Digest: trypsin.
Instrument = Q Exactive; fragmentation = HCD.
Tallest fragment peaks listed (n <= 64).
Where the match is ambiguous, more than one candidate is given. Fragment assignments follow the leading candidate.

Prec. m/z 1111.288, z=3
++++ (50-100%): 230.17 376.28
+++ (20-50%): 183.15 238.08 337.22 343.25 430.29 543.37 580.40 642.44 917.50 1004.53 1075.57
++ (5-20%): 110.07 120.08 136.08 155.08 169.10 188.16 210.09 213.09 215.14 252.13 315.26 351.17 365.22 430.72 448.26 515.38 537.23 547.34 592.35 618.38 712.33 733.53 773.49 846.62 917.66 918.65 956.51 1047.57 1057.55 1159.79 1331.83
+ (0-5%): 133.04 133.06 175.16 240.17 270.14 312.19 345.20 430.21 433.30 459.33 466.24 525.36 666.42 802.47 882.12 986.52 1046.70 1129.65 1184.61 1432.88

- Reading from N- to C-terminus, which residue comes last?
  Lysine, K.

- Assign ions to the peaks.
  [(376.28, "y1 +K(tmt)"), (733.53, "y2 +K(tmt)"), (846.62, "y3 +L"), (917.66, "y4 +A"), (459.33, "y4^2"), (1046.70, "y5 +E"), (1159.79, "y6 +L"), (580.40, "y6^2"), (1331.83, "y8 +GD"), (666.42, "y8^2"), (1432.88, "y9 +T"), (773.49, "y10^2 +L"), (343.25, "b1 +(tmt)-L"), (430.29, "b2 +S"), (543.37, "b3 +L"), (642.44, "b4 +V"), (802.47, "b5 +C(cam)"), (917.50, "b6 +D"), (1004.53, "b7 +S"), (1075.57, "b8 +A"), (525.36, "b3-H2O"), (986.52, "b7-H2O"), (1057.55, "b8-H2O"), (315.26, "a1"), (515.38, "a3"), (1047.57, "a8"), (155.08, "internal PG"), (169.10, "internal AP"), (215.14, "internal IT"), (252.13, "internal PGP"), (312.19, "internal PIT"), (365.22, "internal PGPI"), (133.04, "C(cam) immonium"), (230.17, "cleaved tag")]

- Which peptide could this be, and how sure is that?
  (tmt)-LSLVC(cam)DSAPGPITMDLTGDLEALK(tmt)K(tmt) (confidence 99%)

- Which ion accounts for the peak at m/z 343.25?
  m/z 343.25 is identified as b1, representing the first residue (L), charge 1+.

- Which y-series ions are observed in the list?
  y1, y2, y3, y4, y5, y6, y8, y9 and y10.